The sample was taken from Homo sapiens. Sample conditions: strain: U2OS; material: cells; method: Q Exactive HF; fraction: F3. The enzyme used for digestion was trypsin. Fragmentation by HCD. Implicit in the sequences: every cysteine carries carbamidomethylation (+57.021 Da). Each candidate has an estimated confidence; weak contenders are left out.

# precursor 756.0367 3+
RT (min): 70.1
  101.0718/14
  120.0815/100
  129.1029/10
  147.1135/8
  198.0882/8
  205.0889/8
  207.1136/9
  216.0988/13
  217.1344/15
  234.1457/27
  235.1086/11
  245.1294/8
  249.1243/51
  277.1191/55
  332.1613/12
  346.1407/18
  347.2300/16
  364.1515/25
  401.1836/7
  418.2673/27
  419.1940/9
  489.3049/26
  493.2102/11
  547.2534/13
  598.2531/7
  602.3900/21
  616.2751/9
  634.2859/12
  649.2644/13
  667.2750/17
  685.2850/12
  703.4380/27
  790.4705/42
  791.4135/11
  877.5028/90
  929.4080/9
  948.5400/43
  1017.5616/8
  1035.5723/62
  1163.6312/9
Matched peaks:
y1	147.11
y2	234.15
y3	347.23
y4	418.27
y5	489.30
y6	602.39
y7	703.44
y8	790.47
y9	877.50
y10	948.54
y11	1035.57
y12	1163.63
y16++	791.41
b2	277.12
b3	364.15
b5	598.25
b6	685.29
b8	929.41
y1-H2O	129.10
y11-H2O	1017.56
b3-H2O	346.14
b4-H2O	493.21
b6-H2O	667.28
a2	249.12
internal SQ-H2O	198.09
internal SF-CO	207.11
internal SQ	216.10
internal PF-CO	217.13
internal SF	235.11
internal PF	245.13
internal SPF	332.16
internal FSSP	419.19
internal PFSSQ	547.25
internal PFSSQS	634.29
Imm-Q	101.07
Imm-F	120.08
Candidate: FESFSSPFSSQSASSTLAALSK
Estimated confidence: high, 99%
Molecular formula: C100H152N24O36; Precursor error: +3.6 ppm; Bond coverage: 17 of 21; Observed mass: 2265.088 Da; Residues whose order the peaks leave open: F1-E2, F4-S5, P7-F8